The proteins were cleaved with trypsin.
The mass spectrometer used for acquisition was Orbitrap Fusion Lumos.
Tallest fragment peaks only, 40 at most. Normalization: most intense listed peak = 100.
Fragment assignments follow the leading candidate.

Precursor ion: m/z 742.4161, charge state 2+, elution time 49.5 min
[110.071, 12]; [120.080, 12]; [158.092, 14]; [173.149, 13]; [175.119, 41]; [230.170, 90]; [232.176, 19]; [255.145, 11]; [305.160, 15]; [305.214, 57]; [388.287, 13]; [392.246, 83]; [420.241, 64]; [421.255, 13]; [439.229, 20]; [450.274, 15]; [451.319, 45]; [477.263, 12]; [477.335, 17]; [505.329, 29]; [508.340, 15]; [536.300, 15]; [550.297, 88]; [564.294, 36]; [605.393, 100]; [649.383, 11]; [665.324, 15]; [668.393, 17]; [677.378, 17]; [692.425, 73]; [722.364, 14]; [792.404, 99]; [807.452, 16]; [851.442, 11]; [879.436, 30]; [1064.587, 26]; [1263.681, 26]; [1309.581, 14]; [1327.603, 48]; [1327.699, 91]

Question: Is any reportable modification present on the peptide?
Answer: Yes, specifically a TMTpro tag on the N-terminus, deamidation on N1 and a TMTpro tag on K9.

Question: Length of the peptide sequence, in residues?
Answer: Number of residues: 9.

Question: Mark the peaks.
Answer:
y3+ 605.393
b5+ 792.404
a1+ 392.246
y4+ 692.425
b1+ 420.241
whole tag 305.214
y1+ 451.319
b3+ 564.294
b6+ 879.436
y8+ 1064.587
b4+ 677.378
y5+ 807.452
y2+ 508.340
a3+ 536.300
b2+ 477.263
a4+ 649.383
a6+ 851.442

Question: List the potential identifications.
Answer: [TMTpro]-N[Deamidated]GSLDSPGK[TMTpro] [0.99]